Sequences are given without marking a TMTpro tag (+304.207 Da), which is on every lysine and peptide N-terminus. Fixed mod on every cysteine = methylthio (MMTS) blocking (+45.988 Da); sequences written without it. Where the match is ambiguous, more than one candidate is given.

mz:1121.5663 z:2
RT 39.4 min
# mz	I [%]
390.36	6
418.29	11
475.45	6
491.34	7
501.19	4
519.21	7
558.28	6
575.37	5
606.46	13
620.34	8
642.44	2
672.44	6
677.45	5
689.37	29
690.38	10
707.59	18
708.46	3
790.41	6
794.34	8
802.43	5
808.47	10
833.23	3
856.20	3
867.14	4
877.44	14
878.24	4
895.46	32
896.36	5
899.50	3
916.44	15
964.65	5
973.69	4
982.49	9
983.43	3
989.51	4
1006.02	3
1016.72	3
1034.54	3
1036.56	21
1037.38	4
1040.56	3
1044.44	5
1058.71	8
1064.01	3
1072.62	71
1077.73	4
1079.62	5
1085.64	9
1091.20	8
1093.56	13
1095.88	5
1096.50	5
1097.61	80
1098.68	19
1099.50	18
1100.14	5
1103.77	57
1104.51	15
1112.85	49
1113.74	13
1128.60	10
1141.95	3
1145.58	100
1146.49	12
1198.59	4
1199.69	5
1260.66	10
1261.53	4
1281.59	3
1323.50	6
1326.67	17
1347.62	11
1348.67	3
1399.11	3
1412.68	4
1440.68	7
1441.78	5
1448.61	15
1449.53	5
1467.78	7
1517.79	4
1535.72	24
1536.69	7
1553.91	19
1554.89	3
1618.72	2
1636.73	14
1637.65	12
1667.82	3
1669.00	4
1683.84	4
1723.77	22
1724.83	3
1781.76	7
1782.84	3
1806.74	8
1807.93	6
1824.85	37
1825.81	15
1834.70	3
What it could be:
* LTSTSTSDTQNINNSAQR, 99%
PTMs: only the fixed ones
Monoisotopic mass: 2241.1158 Da
Precursor mass error: +1.0 ppm
Intensity explained: 67%
Bonds covered: 14 of 17
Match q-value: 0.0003
From protein: Fibroblast growth factor receptor substrate 2 (FRS2, Q8WU20)
Location: 325-342
Residues whose order the peaks leave open: S15-R18
Peak labels: 1145.58 y10, 1097.61 b8, 1112.85 prec-H2O++, 1824.85 y17, 895.46 b6, 689.37 y6, 1535.72 y14, 1723.77 y16, 1553.91 b12, 1098.68 b8 isotope, 707.59 b4, 1326.67 b10, 1825.81 y17 isotope, 916.44 y8, 1448.61 y13, 1636.73 y15, 877.44 b6-H2O, 606.46 b3, 1637.65 y15 isotope, 1146.49 y10 isotope, 1347.62 y12, 418.29 b1, 690.38 y6 isotope, 1128.60 y10-NH3, 1260.66 y11, 982.49 b7, 794.34 b5, 1806.74 y17-H2O, 1440.68 b11, 491.34 a2, 519.21 b2, 1781.76 b14, 1807.93 y17-H2O isotope, 390.36 a1, 558.28 y5-NH3, 964.65 b7-H2O, 1044.44 y9, 1449.53 y13 isotope, 575.37 y5, 1079.62 b8-H2O, 802.43 y7, 896.36 b6 isotope, 1441.78 b11 isotope, 1517.79 y14-H2O, 1198.59 b9, 1261.53 y11 isotope, 1669.00 b13 isotope, 1724.83 y16 isotope, 1667.82 b13, 1782.84 b14 isotope, 1554.89 b12 isotope, 708.46 b4 isotope, 899.50 y8-NH3, 983.43 b7 isotope, 1348.67 y12 isotope, 1618.72 y15-H2O

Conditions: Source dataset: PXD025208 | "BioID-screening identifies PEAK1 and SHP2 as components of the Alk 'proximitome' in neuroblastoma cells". Source organism: Homo sapiens. Streptavidin pull-down of biotinylated proteins, on-bead LysC/trypsin digestion, TMTpro 16-plex labelling, high-pH reversed-phase fractionation into 5 fractions; nanoLC C18 on Orbitrap Fusion Lumos, SPS-MS3 reporter quantitation. Sample conditions: strain: neuroblastoma cell line expressing inducible ALK-BirA*; material: cells; extract: streptavidin pull-down of biotinylated proteins. Proteins were cut into peptides with trypsin. Spectra were acquired by CID fragmentation; the instrument was Orbitrap Fusion Lumos. MS2 resolution: low (0.5 m/z tolerance).